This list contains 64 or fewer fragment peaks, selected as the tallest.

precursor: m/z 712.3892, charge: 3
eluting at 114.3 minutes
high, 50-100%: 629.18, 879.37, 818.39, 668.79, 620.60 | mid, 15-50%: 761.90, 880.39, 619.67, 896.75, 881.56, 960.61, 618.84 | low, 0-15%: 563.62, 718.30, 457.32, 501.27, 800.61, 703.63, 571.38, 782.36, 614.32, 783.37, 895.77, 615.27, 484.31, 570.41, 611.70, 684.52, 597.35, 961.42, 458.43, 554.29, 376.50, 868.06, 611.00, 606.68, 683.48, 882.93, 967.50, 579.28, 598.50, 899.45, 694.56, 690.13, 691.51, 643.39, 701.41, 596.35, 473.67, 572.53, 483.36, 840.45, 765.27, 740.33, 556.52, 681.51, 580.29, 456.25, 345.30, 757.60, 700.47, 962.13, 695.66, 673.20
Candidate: TNEGVLSVVK[+229.1629]PLDYESR
Assignment confidence: 0.99
Intensity explained: 60%; Bonds covered: 9 of 16; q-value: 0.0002; Taxon: Mus musculus; Residues whose order the peaks leave open: T1-N2, E3-V5, L12-D13, Y14-R17
Annotated peaks: 629.18 = b10++, 879.37 = y7, 818.39 = y12++, 668.79 = y9++, 761.90 = y11++, 880.39 = y7 isotope, 960.61 = y15++, 618.84 = y8++, 718.30 = y10++, 501.27 = b5, 782.36 = y6, 614.32 = b6, 554.29 = y4, 899.45 = b9, 701.41 = b7

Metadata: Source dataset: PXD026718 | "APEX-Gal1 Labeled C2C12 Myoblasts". Sample source (organism): Mus musculus. The sample: strain: C2C12; material: myoblast cells; treatment: APEX-galectin-1 proximity labeling; extract: streptavidin enrichment of biotinylated proteins. The peptides result from digestion with trypsin. Instrument used: Orbitrap Fusion. Fragmentation used: CID. Low-resolution MS/MS; allow 0.5 m/z on fragment masses.